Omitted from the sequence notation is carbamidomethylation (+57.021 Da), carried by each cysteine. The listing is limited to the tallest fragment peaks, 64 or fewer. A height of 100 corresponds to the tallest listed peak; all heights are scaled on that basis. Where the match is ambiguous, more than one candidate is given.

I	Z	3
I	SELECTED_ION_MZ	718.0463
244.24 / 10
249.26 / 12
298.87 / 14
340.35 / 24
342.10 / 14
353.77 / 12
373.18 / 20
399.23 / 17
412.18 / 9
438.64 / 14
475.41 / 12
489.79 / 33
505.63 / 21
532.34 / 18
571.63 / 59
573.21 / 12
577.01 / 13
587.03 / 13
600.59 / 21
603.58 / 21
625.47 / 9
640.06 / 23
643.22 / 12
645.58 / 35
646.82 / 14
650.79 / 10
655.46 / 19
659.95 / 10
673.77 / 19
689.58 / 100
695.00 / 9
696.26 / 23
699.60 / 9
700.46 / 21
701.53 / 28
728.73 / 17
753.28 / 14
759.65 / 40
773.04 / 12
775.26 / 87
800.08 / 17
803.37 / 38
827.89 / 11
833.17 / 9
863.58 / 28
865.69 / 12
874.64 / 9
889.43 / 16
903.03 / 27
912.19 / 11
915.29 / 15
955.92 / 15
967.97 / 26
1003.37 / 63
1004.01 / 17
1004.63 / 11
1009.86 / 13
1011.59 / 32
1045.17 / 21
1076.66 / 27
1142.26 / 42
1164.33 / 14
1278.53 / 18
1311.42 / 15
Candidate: HPGVPYIVFPGNVGDNSALAK, firm
PTMs: none; Monoisotopic mass: 2151.1113 Da; Intensity explained: 37%; Cleavages seen: 9 of 20; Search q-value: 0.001
Marked peaks:
b4-H2O	373.18
y12²⁺	571.63
y6	603.58
b12²⁺	640.06
y13²⁺	645.58
b13²⁺	689.58
y14²⁺	695.00
y8	775.26
y16²⁺	833.17
b8	863.58
y9	874.64
b19²⁺	967.97
b20²⁺	1003.37
b12	1278.53

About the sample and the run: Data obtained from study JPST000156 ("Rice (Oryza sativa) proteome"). Organism of origin: Oryza sativa. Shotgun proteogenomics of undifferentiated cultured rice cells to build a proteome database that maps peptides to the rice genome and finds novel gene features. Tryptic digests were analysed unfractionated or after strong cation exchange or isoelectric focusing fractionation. The sample: material: undifferentiated cultured cells; extract: tryptic digest; fraction: IEF fraction 4. Digested with trypsin. Spectra were acquired on LTQ Orbitrap. Expect fragment mass errors of up to 0.5 m/z.